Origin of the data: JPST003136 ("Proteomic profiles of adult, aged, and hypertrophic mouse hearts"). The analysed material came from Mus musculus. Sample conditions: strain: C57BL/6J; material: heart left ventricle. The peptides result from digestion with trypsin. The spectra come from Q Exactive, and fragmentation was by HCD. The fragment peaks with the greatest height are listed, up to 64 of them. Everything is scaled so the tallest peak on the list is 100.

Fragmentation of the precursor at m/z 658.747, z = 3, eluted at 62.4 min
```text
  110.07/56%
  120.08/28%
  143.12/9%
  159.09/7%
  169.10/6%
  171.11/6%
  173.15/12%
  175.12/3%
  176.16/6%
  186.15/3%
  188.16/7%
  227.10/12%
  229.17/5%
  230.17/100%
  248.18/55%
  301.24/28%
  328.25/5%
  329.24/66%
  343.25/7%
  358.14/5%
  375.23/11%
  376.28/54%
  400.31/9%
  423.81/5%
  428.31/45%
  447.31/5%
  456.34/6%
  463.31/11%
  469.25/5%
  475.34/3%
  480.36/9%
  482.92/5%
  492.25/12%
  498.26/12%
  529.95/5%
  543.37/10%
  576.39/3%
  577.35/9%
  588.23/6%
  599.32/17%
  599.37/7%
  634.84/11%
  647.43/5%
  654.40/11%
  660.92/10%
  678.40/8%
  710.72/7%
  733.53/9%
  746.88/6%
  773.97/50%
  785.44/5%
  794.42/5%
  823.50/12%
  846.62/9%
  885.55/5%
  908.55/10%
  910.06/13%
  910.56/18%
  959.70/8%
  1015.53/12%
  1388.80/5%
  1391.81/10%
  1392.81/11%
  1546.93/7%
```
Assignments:
y1	376.28
y2	733.53
y3	846.62
y3^2	423.81
y4	959.70
y4^2	480.36
y7^2	660.92
y9	1546.93
y9^2	773.97
y10^2	823.50
b1	329.24
b2	428.31
b4	654.40
b5	785.44
b7	1015.53
a1	301.24
a2	400.31
int PEM	358.14
int PEMTE	588.23
whole tag	230.17
Best hit: (tmt)-VVPEMTEILK(tmt)K(tmt)
Certainty: 0.99
Theoretical neutral mass: 1973.2204 Da | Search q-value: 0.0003 | Organism: Mus musculus